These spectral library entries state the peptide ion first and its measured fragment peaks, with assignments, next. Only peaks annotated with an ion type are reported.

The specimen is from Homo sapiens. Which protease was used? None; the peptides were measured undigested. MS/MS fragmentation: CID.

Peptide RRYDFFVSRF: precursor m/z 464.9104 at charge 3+
157.109 2 b2++
287.640 5 b4-NH3++
296.153 100 b4++
313.210 2 b2
369.688 2 b5++
409.219 5 y3
443.221 2 b6++
492.757 3 b7++
508.288 9 y4
532.251 2 y8-NH3++
536.273 1 b8++
574.273 4 b4-NH3
605.811 2 b9-NH3++
655.357 11 y5
721.343 4 b5-NH3
802.426 39 y6
Est. probability: 0.99

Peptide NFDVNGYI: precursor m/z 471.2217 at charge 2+
136.076 3 imm. Y
221.093 2 int(GY)
234.124 6 a2
262.119 8 b2
295.165 4 y2
335.135 9 int(NGY)
352.187 5 y3
377.146 4 b3
448.217 4 y4-H2O
476.214 5 b4
565.300 2 y5
590.257 9 b5
629.270 2 b6-H2O
630.254 2 b6-NH3
647.280 13 b6
662.314 5 y6-H2O
680.325 11 y6
792.332 6 b7-H2O
793.317 32 b7-NH3
810.343 100 b7
Est. probability: 0.99

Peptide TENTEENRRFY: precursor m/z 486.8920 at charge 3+
203.103 6 a2
231.098 8 b2
327.130 1 b3-H2O
378.201 4 y5++
442.723 2 y6++
507.244 2 y7++
557.768 10 y8++
605.785 7 y9-H2O++
606.280 11 y9-NH3++
614.790 100 y9++
670.306 2 y10-H2O++
670.803 2 y10-NH3++
679.311 7 y10++
Est. probability: 0.99